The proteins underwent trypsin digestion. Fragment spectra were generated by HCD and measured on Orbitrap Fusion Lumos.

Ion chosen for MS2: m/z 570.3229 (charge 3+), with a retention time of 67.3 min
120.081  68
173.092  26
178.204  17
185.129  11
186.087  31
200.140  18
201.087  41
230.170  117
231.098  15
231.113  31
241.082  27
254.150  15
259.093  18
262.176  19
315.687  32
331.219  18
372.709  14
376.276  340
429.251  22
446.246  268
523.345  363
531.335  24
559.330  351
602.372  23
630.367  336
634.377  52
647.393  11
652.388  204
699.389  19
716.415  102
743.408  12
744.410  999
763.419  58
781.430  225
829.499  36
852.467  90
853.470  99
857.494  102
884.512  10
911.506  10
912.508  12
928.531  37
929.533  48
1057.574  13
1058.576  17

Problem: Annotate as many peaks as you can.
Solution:
376.28: y1
523.35: y2
262.18: y2++
652.39: y3
781.43: y4
852.47: y5
331.22: b1
446.25: b2
559.33: b3
630.37: b4
744.41: b5
857.49: b6
928.53: b7
1057.57: b8
634.38: y3-H2O
763.42: y4-H2O
911.51: b7-NH3
531.34: a3
602.37: a4
716.42: a5
829.50: a6
173.09: int AE-CO
185.13: int IA
186.09: int AN
201.09: int AE
231.10: int EE-CO
241.08: int EE-H2O
259.09: int EE
120.08: F immonium
230.17: intact tag
853.47: y5 M+1
912.51: b7-NH3 M+1

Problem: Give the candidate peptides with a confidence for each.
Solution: (tmt)-TDIANLAEEFK(tmt)
Assignment confidence: 99%
Also possible: none